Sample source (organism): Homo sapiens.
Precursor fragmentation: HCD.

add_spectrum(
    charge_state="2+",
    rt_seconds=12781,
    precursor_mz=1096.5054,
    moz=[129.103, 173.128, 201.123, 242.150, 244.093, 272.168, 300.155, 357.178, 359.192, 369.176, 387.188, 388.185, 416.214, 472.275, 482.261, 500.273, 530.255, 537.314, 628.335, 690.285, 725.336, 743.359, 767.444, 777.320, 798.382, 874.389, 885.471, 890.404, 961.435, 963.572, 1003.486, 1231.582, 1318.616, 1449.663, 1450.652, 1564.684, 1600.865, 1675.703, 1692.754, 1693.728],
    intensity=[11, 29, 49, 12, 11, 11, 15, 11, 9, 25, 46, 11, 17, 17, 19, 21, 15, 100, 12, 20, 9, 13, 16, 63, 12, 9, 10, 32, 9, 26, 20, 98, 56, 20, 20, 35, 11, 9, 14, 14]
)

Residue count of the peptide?
Peptide length = 20 residues.

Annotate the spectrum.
{"1231.582": "y11+", "777.320": "y7+", "1318.616": "y12+", "201.123": "b2+", "387.188": "b4+", "1564.684": "y14+", "890.404": "y8+", "173.128": "a2+", "369.176": "b4-H2O+", "500.273": "b5+", "1449.663": "y13+", "690.285": "y6+", "1003.486": "y9+", "482.261": "b5-H2O+", "472.275": "a5+", "416.214": "y4+", "300.155": "int LAD", "530.255": "y5+", "1692.754": "y15+", "743.359": "b7+", "242.150": "int LQ", "628.335": "b6+", "357.178": "int DLQ", "129.103": "y1-H2O+", "244.093": "int QD", "874.389": "b8+", "961.435": "b9+", "1675.703": "y15-NH3+", "725.336": "y13++", "359.192": "y3+"}

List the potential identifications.
* SLADLQDMSPMLLSC[Carbamidomethyl]NGPDK, very strong, 99%

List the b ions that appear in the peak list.
b2, b4, b5, b6, b7, b8 and b9.